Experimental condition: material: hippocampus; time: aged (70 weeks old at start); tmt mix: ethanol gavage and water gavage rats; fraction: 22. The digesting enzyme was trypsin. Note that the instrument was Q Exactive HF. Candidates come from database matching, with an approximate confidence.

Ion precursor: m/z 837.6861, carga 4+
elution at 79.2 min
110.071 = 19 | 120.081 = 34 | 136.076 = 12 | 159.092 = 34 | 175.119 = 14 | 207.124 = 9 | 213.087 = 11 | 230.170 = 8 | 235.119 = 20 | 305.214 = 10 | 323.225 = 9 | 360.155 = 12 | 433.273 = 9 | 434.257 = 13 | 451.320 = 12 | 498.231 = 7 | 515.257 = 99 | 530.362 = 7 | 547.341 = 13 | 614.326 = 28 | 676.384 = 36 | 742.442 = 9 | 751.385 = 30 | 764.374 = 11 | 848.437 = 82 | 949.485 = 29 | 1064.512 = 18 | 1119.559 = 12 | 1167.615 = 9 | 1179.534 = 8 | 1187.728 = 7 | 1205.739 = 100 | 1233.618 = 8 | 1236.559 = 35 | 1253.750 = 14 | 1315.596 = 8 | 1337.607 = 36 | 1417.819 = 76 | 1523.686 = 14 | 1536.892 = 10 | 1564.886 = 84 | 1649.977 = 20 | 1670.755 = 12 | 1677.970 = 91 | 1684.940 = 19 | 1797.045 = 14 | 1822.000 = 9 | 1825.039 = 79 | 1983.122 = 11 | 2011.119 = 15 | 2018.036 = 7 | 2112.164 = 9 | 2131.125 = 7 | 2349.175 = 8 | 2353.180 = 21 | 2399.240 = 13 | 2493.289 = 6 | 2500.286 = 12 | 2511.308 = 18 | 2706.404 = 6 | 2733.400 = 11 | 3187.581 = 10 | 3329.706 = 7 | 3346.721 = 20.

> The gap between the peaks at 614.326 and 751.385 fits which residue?
gap=137.059; residue=histidine (H); residue mass=137.059

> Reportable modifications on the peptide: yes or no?
Yes. Modification list: a TMTpro tag on the N-terminus and a TMTpro tag on K5.

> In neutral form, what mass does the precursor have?
Computed: 3346.715 Da. Method: (m/z − 1.00728) × 4.

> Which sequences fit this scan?
(tmtpro)-EIEPK(tmtpro)PDFIFWTGDDTPHVPNER
How sure: secure

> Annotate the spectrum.
imm H 110.071, imm F 120.081, imm W 159.092, y1 175.119, int PH-CO 207.124, int PD 213.087, int PH 235.119, intact tag 305.214, int PDF 360.155, b1 434.257, y4-NH3 498.231, y4 515.257, int PK(tmtpro) 530.362, b2 547.341, y5 614.326, b3 676.384, int PK(tmtpro)PD 742.442, y6 751.385, y7 848.437, y8 949.485, y9 1064.512, y10 1179.534, b5-H2O 1187.728, b5 1205.739, y11 1236.559, y12 1337.607, b7 1417.819, y13 1523.686, a8 1536.892, b8 1564.886, a9 1649.977, y14 1670.755, b9 1677.970, a10 1797.045, b10 1825.039, a11 1983.122, b11 2011.119, b12 2112.164, b15 2399.240, b16 2500.286

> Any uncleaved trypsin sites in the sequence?
None present.

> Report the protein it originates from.
Acid sphingomyelinase-like phosphodiesterase (Smpdl3b, Q4V7D9), residues 80 to 102; it is shared, with other genes numbering 1.

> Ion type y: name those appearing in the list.
y1, y4, y5, y6, y7, y8, y9, y10, y11, y12, y13 and y14.